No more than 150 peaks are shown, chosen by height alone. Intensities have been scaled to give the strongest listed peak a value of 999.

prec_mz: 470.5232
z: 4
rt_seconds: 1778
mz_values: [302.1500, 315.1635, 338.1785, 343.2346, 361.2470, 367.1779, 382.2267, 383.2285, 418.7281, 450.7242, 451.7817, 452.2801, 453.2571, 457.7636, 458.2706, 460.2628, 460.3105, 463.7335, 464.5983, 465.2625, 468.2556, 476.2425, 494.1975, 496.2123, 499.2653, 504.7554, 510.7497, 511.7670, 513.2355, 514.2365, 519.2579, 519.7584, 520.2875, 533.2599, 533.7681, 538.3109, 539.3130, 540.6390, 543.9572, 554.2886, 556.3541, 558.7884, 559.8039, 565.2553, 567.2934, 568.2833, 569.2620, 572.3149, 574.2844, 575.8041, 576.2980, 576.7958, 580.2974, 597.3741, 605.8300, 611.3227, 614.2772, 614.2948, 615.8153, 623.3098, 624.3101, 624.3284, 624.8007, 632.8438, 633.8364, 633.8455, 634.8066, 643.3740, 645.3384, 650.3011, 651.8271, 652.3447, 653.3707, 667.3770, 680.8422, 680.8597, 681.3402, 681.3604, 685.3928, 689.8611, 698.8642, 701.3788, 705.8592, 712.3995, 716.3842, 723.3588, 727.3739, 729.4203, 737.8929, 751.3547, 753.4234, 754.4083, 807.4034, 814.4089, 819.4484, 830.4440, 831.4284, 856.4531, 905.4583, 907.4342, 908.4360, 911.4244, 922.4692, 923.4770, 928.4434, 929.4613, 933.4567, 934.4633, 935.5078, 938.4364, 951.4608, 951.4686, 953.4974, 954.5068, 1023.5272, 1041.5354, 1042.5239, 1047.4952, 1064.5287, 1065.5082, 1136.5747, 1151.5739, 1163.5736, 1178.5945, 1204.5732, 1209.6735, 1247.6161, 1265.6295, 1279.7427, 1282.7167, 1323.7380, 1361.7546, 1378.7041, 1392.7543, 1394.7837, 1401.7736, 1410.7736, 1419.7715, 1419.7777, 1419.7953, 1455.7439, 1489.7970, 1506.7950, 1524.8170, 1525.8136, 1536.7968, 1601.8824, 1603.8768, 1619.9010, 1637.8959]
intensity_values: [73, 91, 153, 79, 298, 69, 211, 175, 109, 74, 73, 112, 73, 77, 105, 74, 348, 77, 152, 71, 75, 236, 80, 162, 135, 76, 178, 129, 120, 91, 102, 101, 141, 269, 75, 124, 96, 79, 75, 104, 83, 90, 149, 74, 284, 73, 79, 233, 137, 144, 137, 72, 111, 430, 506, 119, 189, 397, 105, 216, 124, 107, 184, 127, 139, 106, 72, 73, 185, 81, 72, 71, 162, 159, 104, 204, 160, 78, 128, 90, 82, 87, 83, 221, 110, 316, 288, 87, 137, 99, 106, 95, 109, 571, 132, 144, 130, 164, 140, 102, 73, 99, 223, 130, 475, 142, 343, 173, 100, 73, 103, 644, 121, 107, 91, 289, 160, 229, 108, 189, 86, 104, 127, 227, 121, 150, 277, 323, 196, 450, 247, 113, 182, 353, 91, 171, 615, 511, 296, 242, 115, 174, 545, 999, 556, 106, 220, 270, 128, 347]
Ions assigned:
m/z 361.25: y3
m/z 460.31: y4
m/z 597.37: y5
m/z 712.40: y6
m/z 856.45: y8
m/z 953.50: y9
m/z 605.83: y11 2+
m/z 1323.74: y12
m/z 1410.77: y13
m/z 1524.82: y14
m/z 1637.90: y15
m/z 819.45: y15 2+
m/z 1282.72: b12
m/z 1419.77: b13
m/z 1619.90: b15
m/z 540.64: b15 3+
m/z 343.23: y3-H2O
m/z 468.26: y9-H2O 2+
m/z 653.37: y12-H2O 2+
m/z 1392.75: y13-H2O
m/z 1506.80: y14-H2O
m/z 1401.77: b13-H2O
m/z 701.38: b13-H2O 2+
m/z 1601.88: b15-H2O
m/z 458.27: internal SITR
m/z 494.20: internal PGSDH
m/z 954.51: y9 isotope
m/z 1525.81: y14 isotope
Candidate: KLLNSITRPGSDHVTLK
Chance of being right: 99%
Not ruled out: nothing close
Molecular formula: C82H143N25O25
Theoretical neutral mass: 1878.0687 Da
Mass error: -2.7 ppm
Precursor neutral mass: 1878.064 Da
Termini: one end was not made by the enzyme
Order not fixed by the main ion series: K1-L2, T7-R8, G10-S11, L16-K17

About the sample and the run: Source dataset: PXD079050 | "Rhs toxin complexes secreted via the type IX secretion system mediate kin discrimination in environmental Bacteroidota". The sample analysed here came from Chryseobacterium nematophagum. Overnight culture supernatants were filtered and proteins precipitated with TCA, then digested with trypsin by FASP. Peptides were run by nanoLC on a C18 Aurora column coupled to a timsTOF HT in DDA-PASEF mode. Peptides were produced with trypsin as the protease. The instrument was timsTOF HT.